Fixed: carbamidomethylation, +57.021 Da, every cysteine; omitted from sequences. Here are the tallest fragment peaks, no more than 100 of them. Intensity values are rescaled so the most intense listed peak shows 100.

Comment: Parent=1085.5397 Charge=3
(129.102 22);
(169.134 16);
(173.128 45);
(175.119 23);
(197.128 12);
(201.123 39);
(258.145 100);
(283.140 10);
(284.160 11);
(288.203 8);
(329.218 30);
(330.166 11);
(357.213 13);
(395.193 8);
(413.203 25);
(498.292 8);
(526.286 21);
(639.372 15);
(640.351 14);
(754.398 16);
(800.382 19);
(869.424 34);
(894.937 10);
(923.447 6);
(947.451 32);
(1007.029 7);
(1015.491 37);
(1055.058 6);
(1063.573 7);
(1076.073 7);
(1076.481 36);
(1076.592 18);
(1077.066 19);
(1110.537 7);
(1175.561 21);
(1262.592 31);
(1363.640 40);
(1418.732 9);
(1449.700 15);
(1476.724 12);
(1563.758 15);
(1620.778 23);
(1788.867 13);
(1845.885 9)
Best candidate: SIGVPVSELLDDPSGPAGSLTSVEFCGGTHLR, near certain
Chemical formula: C140H224N38O49S | Share of listed intensity explained: 77% | Taxon: Homo sapiens
Peak assignments: 169.134 = internal VP-CO, 173.128 = a2, 175.119 = y1, 197.128 = internal VP, 201.123 = b2, 258.145 = b3, 283.140 = internal GPAG, 284.160 = internal PVS, 288.203 = y2, 329.218 = a4, 330.166 = internal SEL, 357.213 = b4, 413.203 = internal PVSE, 526.286 = internal PVSEL, 639.372 = internal PVSELL, 640.351 = y6, 800.382 = y7, 894.937 = y17++, 923.447 = y18++, 947.451 = y8, 1015.491 = y20++, 1175.561 = y10, 1262.592 = y11, 1363.640 = y12, 1449.700 = y28++, 1476.724 = y13, 1563.758 = y14, 1620.778 = y15, 1788.867 = y17, 1845.885 = y18

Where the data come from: The sample originates from Homo sapiens. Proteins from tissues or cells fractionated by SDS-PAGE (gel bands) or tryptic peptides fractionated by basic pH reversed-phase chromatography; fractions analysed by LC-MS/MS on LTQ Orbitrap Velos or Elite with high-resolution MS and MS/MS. Conditions of this sample: clinical group: histologically normal; time: adult; material: natural killer cells; extract: basic reversed-phase peptide fractionation; method: basic reversed-phase fractionation, LTQ Orbitrap Elite; fraction: 16. Fragmentation | HCD.